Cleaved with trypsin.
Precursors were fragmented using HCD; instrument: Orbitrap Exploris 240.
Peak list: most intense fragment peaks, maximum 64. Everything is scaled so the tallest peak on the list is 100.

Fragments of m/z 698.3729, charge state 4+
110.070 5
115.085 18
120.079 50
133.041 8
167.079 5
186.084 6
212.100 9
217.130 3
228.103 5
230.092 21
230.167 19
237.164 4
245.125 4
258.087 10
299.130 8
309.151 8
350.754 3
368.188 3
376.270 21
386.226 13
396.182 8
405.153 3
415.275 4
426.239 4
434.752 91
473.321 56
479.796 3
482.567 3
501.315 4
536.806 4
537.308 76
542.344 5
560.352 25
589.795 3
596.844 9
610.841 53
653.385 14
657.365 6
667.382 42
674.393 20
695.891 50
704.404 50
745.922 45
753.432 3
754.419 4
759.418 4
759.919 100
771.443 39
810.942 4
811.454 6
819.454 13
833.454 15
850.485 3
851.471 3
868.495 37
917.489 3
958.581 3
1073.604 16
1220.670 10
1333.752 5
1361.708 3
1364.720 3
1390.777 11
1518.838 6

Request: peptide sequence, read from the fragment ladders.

The uncharged mass of the precursor at m/z 698.3729 (4+) is 2789.462 Da.

y-ion ladder, read starting at the C-terminus, from H2O plus a proton (19.018):
y1 376.270: +357.252 = K(+229.16)
y2 473.321: +97.051 = P
y3 560.352: +87.031 = S
y4 674.393: +114.041 = N
y5 771.443: +97.050 = P
y6 868.495: +97.052 = P
Interval from the last y ion to the full peptide (MH+): 1921.97 = a stretch that the mass alone does not identify

Here is the b series, read from the N-terminus and starting from a proton (1.007):
b? 958.581: +957.574 = a stretch that the mass alone does not identify
b? 1073.604: +115.023 = D
b? 1220.670: +147.066 = F
b? 1333.752: +113.082 = L/I
b? 1390.777: +57.025 = G
b? 1518.838: +128.061 = Q

The complement of y 868.495 lies 404.14 from b 1518.838: a stretch that the mass alone does not identify

Result: [957.574 Da]DFLGQ[404.14 Da]PPNSPK(+229.16), incomplete where a mass is shown. Mass does not tell L from I, so L stands for either.

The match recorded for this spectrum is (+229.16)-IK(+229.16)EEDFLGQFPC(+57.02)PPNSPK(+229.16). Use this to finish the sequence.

957.574 Da is (+229.16)-IK(+229.16)EE, whose residues add up to 957.590.
404.14 Da is FPC(+57.02), whose residues add up to 404.152.
Its calculated mass is 2789.503 Da, and the precursor gives 2789.462.

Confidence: firm
Peak identities: 376.270 is y1, 473.321 is y2, 237.164 is y2^2+, 560.352 is y3, 674.393 is y4, 771.443 is y5, 386.226 is y5^2+, 868.495 is y6, 434.752 is y6^2+, 350.754 is b2^2+, 415.275 is b3^2+, 958.581 is b4, 479.796 is b4^2+, 1073.604 is b5, 537.308 is b5^2+, 1220.670 is b6, 610.841 is b6^2+, 1333.752 is b7, 667.382 is b7^2+, 1390.777 is b8, 695.891 is b8^2+, 1518.838 is b9, 759.919 is b9^2+, 833.454 is b10^2+, 542.344 is y3-H2O, 657.365 is y4-NH3, 753.432 is y5-H2O, 754.419 is y5-NH3, 850.485 is y6-H2O, 851.471 is y6-NH3, 426.239 is y6-NH3^2+, 186.084 is GQ internal, 212.100 is PN internal, 217.130 is FP-CO internal, 230.092 is PC(+57.02)-CO internal, 245.125 is FP internal, 258.087 is PC(+57.02) internal, 299.130 is PNS internal, 309.151 is PPN internal, 396.182 is PPNS internal, 405.153 is FPC(+57.02) internal, 120.079 is immonium F, 133.041 is immonium C(cam), 230.167 is tag ion